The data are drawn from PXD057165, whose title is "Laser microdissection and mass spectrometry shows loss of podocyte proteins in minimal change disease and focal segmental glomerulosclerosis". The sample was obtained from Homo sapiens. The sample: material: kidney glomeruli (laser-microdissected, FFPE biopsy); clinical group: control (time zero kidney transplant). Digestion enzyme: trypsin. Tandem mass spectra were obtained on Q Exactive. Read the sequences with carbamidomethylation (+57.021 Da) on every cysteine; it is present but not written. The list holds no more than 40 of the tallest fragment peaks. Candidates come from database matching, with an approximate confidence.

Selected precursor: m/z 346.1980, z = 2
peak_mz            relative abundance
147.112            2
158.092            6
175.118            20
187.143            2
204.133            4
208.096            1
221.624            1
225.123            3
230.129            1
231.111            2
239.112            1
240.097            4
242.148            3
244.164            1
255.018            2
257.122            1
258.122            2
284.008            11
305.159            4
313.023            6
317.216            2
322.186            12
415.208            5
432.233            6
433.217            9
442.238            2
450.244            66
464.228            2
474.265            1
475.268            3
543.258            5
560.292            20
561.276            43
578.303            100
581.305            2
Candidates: not identified